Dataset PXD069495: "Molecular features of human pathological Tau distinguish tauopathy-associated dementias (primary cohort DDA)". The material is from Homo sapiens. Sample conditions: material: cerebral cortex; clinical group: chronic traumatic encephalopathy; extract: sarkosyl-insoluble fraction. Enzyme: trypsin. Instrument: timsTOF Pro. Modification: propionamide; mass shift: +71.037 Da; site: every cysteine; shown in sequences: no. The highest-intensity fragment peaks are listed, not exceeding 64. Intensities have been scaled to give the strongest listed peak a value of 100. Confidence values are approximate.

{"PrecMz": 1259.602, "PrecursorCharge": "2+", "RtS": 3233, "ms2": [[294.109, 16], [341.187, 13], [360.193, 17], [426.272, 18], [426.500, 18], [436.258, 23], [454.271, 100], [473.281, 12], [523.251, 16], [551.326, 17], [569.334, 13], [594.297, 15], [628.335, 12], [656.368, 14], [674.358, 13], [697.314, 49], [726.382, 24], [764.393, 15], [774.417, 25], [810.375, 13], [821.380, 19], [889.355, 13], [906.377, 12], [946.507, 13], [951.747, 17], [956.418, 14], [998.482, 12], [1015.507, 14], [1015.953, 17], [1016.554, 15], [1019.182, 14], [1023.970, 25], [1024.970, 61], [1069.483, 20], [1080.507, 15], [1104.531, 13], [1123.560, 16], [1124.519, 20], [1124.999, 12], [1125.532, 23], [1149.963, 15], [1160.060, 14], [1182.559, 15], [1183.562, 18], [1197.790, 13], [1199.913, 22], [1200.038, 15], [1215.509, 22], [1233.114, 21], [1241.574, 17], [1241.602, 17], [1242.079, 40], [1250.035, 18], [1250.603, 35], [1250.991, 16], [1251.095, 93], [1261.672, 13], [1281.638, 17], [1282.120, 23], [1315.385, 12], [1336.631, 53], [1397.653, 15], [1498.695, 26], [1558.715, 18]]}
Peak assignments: y5 at 523.25, y7 at 697.31, y10 at 998.48, y12 at 1182.56, y14 at 1397.65, y15 at 1498.70, y21++ at 1023.97, y22++ at 1080.51, b6 at 569.33, b7 at 656.37, b14 at 1336.63, b4-H2O at 341.19, b5-H2O at 454.27, b6-H2O at 551.33, parent-H2O++ at 1250.60, parent-NH3++ at 1251.10, y12 13C at 1183.56
Top candidate: SLASLPSSGYGTNTPSSTLSSSSSSR
Probability: 90%
Other possibilities: nothing close
Calculated monoisotopic mass: 2517.1831 Da | Bonds covered: 10 of 25 | From protein: Microtubule-associated serine/threonine-protein kinase 3 (MAST3, O60307) | Protein's organism: Homo sapiens | Neutral mass: 2517.189 Da | Order taken from the database: S1-S4, S8-G11, N13-T14, P15-S16, S17-L19, S22-R26